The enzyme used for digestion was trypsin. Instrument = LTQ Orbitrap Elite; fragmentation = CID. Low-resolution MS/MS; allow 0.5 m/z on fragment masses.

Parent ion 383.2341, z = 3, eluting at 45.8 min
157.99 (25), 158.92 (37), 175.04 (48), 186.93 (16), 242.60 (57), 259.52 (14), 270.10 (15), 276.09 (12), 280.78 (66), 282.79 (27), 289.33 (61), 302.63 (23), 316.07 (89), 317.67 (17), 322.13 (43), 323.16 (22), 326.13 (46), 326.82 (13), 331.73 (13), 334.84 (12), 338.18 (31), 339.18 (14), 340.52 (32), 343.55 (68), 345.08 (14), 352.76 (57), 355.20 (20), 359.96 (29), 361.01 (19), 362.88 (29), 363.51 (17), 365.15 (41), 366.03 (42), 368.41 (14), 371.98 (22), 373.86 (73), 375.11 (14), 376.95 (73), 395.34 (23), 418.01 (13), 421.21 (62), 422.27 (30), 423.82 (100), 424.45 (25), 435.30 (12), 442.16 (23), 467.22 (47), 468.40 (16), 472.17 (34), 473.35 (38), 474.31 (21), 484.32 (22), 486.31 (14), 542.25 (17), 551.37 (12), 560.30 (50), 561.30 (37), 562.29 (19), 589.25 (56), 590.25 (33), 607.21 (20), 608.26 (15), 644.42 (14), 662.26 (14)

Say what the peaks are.
mz,ion
175.04,y1
338.18,y2
395.34,y3
551.37,y5
276.09,y5^2
484.32,b4

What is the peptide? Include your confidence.
KLEIIGVGYR, probability 95%

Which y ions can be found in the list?
y1, y2, y3 and y5.

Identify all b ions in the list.
b4.

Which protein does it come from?
Large ribosomal subunit protein uL6 (rplF, A0A1E7YQT8), residues 83 to 92.